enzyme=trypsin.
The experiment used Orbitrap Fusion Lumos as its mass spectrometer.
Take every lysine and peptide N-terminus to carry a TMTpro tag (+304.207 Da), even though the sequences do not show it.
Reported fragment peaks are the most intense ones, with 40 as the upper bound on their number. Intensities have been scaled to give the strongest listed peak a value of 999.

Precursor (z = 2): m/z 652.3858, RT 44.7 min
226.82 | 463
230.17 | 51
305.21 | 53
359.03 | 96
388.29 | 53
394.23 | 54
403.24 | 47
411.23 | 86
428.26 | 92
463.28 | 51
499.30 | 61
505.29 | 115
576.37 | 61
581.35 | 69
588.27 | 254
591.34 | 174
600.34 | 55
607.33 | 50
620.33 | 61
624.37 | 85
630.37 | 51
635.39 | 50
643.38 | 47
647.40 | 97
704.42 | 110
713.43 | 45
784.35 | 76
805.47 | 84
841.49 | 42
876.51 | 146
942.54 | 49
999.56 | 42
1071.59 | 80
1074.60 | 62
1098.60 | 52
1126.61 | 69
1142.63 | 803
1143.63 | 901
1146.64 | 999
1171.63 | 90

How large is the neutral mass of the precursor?
1302.757 Da, obtained as 2 × (m/z − 1.00728).

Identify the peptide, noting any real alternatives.
  GTQITAPVGR, very strong

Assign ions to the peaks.
305.21: intact tag | 411.23: y4-NH3 | 428.26: y4 | 463.28: b2 | 499.30: y5 | 591.34: b3 | 600.34: y6 | 643.38: precursor-H2O^2 | 704.42: b4 | 713.43: y7 | 805.47: b5 | 841.49: y8 | 876.51: b6 | 942.54: y9